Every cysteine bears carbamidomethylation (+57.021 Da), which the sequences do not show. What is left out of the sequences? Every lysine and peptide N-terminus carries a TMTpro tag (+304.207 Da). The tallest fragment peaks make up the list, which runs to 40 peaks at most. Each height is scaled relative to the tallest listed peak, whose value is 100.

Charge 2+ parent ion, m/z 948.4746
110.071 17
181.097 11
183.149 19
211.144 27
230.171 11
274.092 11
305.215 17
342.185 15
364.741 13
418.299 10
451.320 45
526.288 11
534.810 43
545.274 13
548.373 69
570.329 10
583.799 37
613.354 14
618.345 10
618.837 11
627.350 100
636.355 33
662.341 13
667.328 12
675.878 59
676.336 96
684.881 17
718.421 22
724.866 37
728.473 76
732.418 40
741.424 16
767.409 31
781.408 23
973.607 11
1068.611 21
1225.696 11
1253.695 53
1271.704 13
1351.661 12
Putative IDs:
  VRVS(+79.97)PQDANPLMAN: 0.90
Mods: phosphorylation on S4; Formula: C71[13C]7H132N21[15N]2O27PS; Calculated mass: 1894.9297 Da; Precursor mass error: +2.6 ppm; Matched intensity: 64%; Cleavages seen: 4 of 13; Protein match: Catenin delta-1 (CTNND1, O60716); Residues: 44-57; Peptide ends: one end was not made by the enzyme; Order taken from the database: V1-D7, A8-N9, M12-N14
Peak assignments: {"183.149": "int. PL-CO", "211.144": "int. PL", "305.215": "intact tag", "342.185": "int. PLM", "534.810": "b(7)-H3PO4^2", "545.274": "y(5)", "570.329": "b(8)-H3PO4^2", "583.799": "b(7)^2", "627.350": "b(9)-H3PO4^2", "667.328": "b(9)-H2O^2", "675.878": "b(10)-H3PO4^2", "676.336": "b(9)^2", "724.866": "b(10)^2", "728.473": "b(4)-H3PO4", "732.418": "b(11)-H3PO4^2", "781.408": "b(11)^2", "1068.611": "b(7)-H3PO4", "1253.695": "b(9)-H3PO4", "1351.661": "b(9)"}

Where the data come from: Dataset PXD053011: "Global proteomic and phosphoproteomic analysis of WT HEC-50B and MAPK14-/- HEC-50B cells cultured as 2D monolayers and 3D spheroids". Material from Homo sapiens was analysed. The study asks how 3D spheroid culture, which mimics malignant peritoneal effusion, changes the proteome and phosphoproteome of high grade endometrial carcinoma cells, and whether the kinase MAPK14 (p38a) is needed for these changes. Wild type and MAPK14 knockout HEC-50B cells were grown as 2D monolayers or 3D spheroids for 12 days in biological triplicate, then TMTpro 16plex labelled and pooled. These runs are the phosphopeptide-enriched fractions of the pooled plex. The sample was digested using trypsin. The instrument was Orbitrap Exploris 480, and the fragmentation method was HCD.